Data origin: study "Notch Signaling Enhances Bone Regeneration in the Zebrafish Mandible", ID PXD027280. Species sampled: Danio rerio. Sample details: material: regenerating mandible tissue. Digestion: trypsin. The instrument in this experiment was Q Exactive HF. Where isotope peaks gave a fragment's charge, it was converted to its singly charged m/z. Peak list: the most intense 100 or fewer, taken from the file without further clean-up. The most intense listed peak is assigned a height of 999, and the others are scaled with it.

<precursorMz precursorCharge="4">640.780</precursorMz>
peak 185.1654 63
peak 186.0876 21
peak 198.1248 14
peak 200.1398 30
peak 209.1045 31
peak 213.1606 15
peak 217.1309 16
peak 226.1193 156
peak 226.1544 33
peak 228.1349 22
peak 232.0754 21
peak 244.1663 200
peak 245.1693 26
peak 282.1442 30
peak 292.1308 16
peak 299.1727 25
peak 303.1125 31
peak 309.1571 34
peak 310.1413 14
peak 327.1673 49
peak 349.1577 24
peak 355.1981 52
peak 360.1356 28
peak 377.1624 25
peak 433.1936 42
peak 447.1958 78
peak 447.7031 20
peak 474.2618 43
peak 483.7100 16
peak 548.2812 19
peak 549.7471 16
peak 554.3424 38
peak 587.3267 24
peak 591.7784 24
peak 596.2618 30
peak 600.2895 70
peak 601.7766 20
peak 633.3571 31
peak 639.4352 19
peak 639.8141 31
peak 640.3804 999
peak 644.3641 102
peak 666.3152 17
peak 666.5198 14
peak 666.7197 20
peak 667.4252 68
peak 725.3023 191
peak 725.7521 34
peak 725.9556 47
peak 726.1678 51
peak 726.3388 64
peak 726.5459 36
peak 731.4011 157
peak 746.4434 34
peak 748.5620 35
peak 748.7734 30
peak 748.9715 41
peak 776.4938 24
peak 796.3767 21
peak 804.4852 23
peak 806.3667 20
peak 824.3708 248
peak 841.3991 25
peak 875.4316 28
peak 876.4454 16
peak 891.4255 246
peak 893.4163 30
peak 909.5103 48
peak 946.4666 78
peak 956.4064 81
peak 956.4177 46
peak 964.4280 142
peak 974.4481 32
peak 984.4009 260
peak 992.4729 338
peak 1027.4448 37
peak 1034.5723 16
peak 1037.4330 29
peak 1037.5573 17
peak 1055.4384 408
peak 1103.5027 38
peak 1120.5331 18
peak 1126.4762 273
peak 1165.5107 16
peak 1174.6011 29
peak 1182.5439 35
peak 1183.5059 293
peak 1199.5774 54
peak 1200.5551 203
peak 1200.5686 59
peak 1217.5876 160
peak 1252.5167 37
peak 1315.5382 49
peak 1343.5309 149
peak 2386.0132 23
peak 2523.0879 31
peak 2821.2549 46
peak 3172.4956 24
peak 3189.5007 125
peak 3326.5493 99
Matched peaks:
244.1663,y2
474.2618,y4
644.3641,y6
731.4011,y7
891.4255,y8
992.4729,y9
1120.5331,y10
1217.5876,y11
209.1045,b2
433.1936,b4
596.2618,b5
725.3023,b6
824.3708,b7
984.4009,b8
1055.4384,b9
1126.4762,b10
1183.5059,b11
1343.5309,b12
226.1544,y2-H2O
355.1981,y3-H2O
1103.5027,y10-NH3
1199.5774,y11-H2O
1200.5551,y11-NH3
600.2895,y11-H2O^2
806.3667,b7-H2O
1037.4330,b9-H2O
796.3767,a7
956.4064,a8
1027.4448,a9
1315.5382,a12
198.1248,internal-PQ-CO
226.1193,internal-PQ
232.0754,internal-C(+57.02)A
303.1125,internal-C(+57.02)AA
309.1571,internal-PQT-H2O
327.1673,internal-PQT
360.1356,internal-C(+57.02)AAG
245.1693,y2 iso1
Proposed peptide: AHSHYEVC(+57.02)AAGC(+57.02)PQTC(+57.02)SGLTEPK
Chance of being right: 99%
Modifications: carbamidomethylation on C8, carbamidomethylation on C12 and carbamidomethylation on C16; Calculated mass: 2559.0941 Da; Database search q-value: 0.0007; Protein's organism: Danio rerio; Precursor neutral mass: 2559.091 Da